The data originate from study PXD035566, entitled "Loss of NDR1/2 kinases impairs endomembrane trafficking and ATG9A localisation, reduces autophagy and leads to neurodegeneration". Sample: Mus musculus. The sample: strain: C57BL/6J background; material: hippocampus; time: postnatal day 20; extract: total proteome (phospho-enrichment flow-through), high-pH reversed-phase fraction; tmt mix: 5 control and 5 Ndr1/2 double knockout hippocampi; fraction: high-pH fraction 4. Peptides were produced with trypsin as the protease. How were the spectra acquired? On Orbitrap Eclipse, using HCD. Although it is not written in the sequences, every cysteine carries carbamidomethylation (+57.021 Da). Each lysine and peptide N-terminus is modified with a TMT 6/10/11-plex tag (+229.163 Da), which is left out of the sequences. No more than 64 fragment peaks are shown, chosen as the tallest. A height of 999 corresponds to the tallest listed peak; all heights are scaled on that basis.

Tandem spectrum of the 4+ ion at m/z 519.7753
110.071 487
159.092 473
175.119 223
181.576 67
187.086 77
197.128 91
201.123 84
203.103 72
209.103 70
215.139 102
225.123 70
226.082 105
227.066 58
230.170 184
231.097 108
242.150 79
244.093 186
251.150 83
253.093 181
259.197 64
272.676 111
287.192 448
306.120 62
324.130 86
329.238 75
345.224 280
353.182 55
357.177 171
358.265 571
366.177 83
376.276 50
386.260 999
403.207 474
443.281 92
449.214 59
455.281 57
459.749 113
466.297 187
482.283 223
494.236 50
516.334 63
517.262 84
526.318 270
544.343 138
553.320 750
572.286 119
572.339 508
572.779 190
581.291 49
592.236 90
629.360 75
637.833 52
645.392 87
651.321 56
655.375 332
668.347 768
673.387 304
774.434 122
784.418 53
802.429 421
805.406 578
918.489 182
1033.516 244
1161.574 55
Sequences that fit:
1) GVWTELQDIHDAHGLR	0.99
Elemental formula: C89[13C]4H143N26[15N]O27; Mass error: -1.5 ppm; Bond coverage: 14 of 15; From protein: Aftiphilin (Aftph, Q80WT5); Position in protein: 696-711; Observed mass: 2075.072 Da; Order taken from the database: G14-L15
Labelled peaks:
y1 +R	175.119
y3 +GL	345.224
y4 +H	482.283
y5 +A	553.320
y6 +D	668.347
y7 +H	805.406
y7²⁺	403.207
y8 +I	918.489
y8²⁺	459.749
y9 +D	1033.516
y9²⁺	517.262
y10 +Q	1161.574
y10²⁺	581.291
y11²⁺ +L	637.833
b1 +G	287.192
b2 +V	386.260
b3 +W	572.339
b4 +T	673.387
b5 +E	802.429
y6-NH3	651.321
y10-H2O²⁺	572.286
y10-NH3²⁺	572.779
b4-H2O	655.375
b5-H2O	784.418
a1	259.197
a2	358.265
a3	544.343
a4	645.392
a5	774.434
internal TE-CO	203.103
internal AH	209.103
internal TE	231.097
internal LQ	242.150
internal QD	244.093
internal IH	251.150
internal HD	253.093
internal HDA	324.130
internal LQD	357.177
internal DIH	366.177
internal QDIH	494.236
Imm-H	110.071
Imm-W	159.092
intact tag	230.170